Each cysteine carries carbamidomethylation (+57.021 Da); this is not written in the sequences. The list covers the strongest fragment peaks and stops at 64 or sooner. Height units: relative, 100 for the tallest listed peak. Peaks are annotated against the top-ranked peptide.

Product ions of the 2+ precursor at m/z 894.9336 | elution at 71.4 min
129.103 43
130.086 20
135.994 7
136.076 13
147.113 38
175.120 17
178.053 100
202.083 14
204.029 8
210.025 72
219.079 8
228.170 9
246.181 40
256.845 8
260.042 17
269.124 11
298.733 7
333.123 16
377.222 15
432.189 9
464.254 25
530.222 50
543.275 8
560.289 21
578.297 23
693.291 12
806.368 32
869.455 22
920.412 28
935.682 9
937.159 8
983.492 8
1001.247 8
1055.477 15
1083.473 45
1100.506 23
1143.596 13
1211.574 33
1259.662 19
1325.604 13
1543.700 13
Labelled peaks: [(147.113, "y1 +K"), (246.181, "y2 +V"), (377.222, "y3 +M"), (464.254, "y4 +S"), (578.297, "y5 +N"), (869.455, "y7 +YK"), (983.492, "y8 +N"), (530.222, "b4"), (693.291, "b5 +Y"), (806.368, "b6 +L"), (920.412, "b7 +N"), (1083.473, "b8 +Y"), (1211.574, "b9 +K"), (1325.604, "b10 +N"), (1543.700, "b12 +SM"), (129.103, "y1-18"), (130.086, "y1-17"), (228.170, "y2-18"), (560.289, "y5-18"), (269.124, "b2-17"), (1055.477, "a8"), (202.083, "int(NS)"), (219.079, "int(SM)"), (333.123, "int(NSM)"), (432.189, "int(NSMV)"), (136.076, "immonium Y")]
Sequence: EREDYLNYKNSMVK
Assignment confidence: 99%
Calculated monoisotopic mass: 1787.8512 Da
Error: +0.8 ppm
Explained intensity: 64%
Cleavages seen: 10 of 13
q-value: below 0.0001
Species: Leishmania tarentolae
Precursor neutral mass: 1787.853 Da

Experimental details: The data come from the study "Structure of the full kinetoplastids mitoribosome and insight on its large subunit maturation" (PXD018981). Species listed for the study: Leishmania tarentolae and Trypanosoma cruzi cruzi. The protease here was trypsin. Acquired on Q Exactive with HCD.